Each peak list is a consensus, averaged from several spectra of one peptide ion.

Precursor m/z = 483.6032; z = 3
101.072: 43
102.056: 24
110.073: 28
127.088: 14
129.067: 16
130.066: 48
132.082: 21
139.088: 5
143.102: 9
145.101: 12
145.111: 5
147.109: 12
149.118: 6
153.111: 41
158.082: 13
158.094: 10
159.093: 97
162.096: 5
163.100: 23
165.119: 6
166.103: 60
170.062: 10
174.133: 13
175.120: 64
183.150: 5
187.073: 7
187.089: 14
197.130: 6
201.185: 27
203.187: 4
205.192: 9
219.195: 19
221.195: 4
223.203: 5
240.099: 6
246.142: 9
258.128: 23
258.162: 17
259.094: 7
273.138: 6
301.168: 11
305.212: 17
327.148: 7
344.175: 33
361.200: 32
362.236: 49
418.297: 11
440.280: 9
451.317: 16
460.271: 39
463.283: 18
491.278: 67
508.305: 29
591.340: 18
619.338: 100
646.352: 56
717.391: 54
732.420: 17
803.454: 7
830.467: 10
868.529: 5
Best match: [iTRAQ8plex]-GEQLAWVWR
Posterior probability: 99%
PTMs: an iTRAQ 8-plex tag on the N-terminus
Molecular formula: C61[13C]7H101N18[15N]O16
Calculated monoisotopic mass: 1447.7879 Da
Explained intensity: 57%
Bond coverage: 8 of 8
Residues the ladder does not order: none
Labelled peaks:
| m/z | ion |
|---|---|
| 175.120 | y1 |
| 361.200 | y2 |
| 460.271 | y3 |
| 646.352 | y4 |
| 717.391 | y5 |
| 830.467 | y6 |
| 362.236 | b1 |
| 491.278 | b2 |
| 619.338 | b3 |
| 732.420 | b4 |
| 803.454 | b5 |
| 158.094 | y1-NH3 |
| 344.175 | y2-NH3 |
| 463.283 | a2 |
| 591.340 | a3 |
| 258.128 | internal AW |
| 101.072 | Q immonium |
| 102.056 | E immonium |
| 159.093 | W immonium |
| 305.212 | cleaved tag |

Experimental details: Species: Escherichia coli. Fragmentation | HCD.